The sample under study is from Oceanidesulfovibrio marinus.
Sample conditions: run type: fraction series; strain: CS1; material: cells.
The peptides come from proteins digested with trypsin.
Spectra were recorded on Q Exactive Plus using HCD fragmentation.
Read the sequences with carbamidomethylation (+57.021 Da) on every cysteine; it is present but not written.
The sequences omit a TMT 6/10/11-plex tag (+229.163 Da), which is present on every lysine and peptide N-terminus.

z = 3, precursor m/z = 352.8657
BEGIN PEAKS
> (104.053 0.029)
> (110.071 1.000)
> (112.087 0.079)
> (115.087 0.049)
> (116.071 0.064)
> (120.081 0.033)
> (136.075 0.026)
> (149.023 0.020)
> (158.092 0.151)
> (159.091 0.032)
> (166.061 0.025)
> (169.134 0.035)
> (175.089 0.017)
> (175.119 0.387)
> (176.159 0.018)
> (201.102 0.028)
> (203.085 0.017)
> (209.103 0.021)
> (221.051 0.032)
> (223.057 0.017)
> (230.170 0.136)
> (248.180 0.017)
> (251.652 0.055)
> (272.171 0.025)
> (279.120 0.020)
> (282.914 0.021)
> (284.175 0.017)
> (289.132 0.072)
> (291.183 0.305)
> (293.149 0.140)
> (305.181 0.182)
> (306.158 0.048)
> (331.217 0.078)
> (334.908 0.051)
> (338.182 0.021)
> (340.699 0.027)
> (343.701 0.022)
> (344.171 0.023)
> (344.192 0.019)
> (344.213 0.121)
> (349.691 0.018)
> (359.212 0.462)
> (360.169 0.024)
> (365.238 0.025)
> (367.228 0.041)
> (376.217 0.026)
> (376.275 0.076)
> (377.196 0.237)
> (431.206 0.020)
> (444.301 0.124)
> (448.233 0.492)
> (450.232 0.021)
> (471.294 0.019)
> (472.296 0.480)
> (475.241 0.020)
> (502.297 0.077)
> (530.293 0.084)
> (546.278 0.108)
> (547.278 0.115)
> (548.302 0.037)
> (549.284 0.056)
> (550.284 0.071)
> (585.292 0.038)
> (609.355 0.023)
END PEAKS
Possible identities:
1) EIHAAMR (99%)
Mods: only the fixed ones; Calculated monoisotopic mass: 1055.5749 Da; Precursor error: +0.4 ppm; Explained intensity: 70%; Backbone bonds with an ion: 6 of 6; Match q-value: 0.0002; Measured neutral mass: 1055.575 Da; Stretches of unproven order: none
Fragment annotation: y1 at 175.119, y2 at 306.158, y3 at 377.196, y4 at 448.233, y5 at 585.292, y5^2 at 293.149, y6^2 at 349.691, b1 at 359.212, b2 at 472.296, b3 at 609.355, b3^2 at 305.181, b4^2 at 340.699, b5^2 at 376.217, y1-17 at 158.092, y2-17 at 289.132, y3-17 at 360.169, y4-17 at 431.206, a1 at 331.217, a2 at 444.301, int AM-28 at 175.089, int AM at 203.085, int HA at 209.103, immonium M at 104.053, immonium H at 110.071, immonium R-17 at 112.087, intact tag at 230.170